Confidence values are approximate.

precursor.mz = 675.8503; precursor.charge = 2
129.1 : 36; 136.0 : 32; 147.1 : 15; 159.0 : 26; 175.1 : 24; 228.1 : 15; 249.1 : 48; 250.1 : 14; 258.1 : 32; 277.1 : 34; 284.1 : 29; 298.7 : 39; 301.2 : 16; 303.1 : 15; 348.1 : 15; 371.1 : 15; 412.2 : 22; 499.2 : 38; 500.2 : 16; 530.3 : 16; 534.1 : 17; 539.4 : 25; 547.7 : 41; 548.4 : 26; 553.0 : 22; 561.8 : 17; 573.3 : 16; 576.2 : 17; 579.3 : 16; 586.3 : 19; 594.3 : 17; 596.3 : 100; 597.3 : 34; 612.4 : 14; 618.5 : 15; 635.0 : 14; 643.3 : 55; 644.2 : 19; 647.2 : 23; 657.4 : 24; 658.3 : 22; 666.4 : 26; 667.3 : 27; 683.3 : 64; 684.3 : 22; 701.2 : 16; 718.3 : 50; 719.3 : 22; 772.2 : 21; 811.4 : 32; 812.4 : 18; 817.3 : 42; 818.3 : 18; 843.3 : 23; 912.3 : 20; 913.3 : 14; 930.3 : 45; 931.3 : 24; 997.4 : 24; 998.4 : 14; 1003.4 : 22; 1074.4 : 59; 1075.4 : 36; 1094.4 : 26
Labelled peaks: 147.1 [y1], 576.2 [y5], 647.2 [y6], 718.3 [y7], 817.3 [y8], 1003.4 [y9], 1074.4 [y10], 277.1 [b2], 348.1 [b3], 534.1 [b4], 129.1 [y1-H2O], 701.2 [y7-NH3], 249.1 [a2], 719.3 [y7 13C], 818.3 [y8 13C], 1075.4 [y10 13C]
Best match: YLAE(cam)VAAGDEKK [90%]
Precursor mass error: +2.5 ppm | Intensity explained: 27% | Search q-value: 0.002 | Order not shown by the fragments: Y1-L2, G8-K11

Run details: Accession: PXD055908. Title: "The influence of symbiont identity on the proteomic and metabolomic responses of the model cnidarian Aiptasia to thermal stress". This one is from Exaiptasia diaphana. Protein cleavage by trypsin. The measurements used Orbitrap Fusion Lumos as the mass spectrometer and HCD for fragmentation. Low-resolution MS/MS; allow 0.5 m/z on fragment masses.